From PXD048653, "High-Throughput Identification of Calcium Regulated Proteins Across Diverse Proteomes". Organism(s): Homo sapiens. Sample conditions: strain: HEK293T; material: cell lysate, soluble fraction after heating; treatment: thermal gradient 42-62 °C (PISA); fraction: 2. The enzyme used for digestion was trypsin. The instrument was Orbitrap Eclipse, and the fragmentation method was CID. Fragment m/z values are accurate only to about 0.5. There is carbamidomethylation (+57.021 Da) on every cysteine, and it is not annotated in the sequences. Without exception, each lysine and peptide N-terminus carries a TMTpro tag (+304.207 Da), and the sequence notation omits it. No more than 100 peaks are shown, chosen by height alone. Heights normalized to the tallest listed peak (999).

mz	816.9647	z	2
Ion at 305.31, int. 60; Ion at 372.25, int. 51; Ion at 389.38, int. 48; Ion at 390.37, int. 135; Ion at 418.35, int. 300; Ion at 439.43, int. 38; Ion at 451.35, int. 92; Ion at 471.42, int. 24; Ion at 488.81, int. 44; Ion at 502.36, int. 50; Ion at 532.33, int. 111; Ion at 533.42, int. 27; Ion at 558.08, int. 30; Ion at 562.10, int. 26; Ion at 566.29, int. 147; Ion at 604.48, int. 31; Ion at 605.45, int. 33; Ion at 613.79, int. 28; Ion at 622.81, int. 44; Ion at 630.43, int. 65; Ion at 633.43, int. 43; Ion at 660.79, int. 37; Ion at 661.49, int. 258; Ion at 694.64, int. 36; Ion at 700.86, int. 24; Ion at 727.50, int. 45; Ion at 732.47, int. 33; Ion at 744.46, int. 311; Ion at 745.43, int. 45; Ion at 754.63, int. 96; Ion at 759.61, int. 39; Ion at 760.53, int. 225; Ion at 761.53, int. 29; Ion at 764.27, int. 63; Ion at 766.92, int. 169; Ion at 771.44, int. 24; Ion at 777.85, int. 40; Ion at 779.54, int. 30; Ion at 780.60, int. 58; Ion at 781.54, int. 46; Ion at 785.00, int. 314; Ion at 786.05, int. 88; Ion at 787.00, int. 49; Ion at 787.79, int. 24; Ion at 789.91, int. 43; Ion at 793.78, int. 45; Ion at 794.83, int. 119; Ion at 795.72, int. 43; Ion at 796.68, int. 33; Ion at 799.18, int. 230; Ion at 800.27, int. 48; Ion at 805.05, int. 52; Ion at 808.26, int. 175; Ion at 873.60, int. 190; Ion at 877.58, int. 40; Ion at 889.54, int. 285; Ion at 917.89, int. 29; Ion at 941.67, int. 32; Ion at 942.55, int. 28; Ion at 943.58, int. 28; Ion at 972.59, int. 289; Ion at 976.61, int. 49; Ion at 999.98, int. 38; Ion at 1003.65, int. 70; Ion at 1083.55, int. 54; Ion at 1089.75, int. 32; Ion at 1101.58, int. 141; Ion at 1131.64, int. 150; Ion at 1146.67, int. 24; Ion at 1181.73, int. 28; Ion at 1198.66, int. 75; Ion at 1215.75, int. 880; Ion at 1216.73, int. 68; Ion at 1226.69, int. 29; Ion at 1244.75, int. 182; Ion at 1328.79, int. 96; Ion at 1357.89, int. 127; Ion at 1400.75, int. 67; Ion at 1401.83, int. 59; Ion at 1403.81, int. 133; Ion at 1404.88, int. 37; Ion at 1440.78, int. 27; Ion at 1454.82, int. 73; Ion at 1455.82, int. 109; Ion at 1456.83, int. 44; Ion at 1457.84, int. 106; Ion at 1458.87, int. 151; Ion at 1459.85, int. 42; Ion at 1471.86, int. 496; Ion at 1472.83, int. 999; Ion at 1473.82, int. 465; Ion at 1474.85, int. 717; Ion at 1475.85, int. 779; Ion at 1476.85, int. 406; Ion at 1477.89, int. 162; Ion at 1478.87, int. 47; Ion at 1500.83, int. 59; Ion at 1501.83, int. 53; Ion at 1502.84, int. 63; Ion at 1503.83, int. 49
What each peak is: 389.38 y3, 502.36 y4, 630.43 y5, 744.46 y6, 873.60 y7, 972.59 y8, 1101.58 y9, 1215.75 y10, 418.35 b1, 532.33 b2, 661.49 b3, 760.53 b4, 889.54 b5, 1003.65 b6, 1131.64 b7, 1244.75 b8, 1357.89 b9, 1458.87 b10, 372.25 y3-NH3, 727.50 y6-NH3, 1083.55 y9-H2O, 1198.66 y10-NH3, 1226.69 b8-H2O, 1440.78 b10-H2O, 390.37 a1, 633.43 a3, 732.47 a4, 808.26 p-H2O²⁺, 533.42 b2 M+1, 745.43 y6 M+1, 761.53 b4 M+1, 1459.85 b10 M+1
Top candidate: INEVENQILTR (prob. 99%)
Matched intensity: 37%
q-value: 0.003
Specificity: one end was not made by the enzyme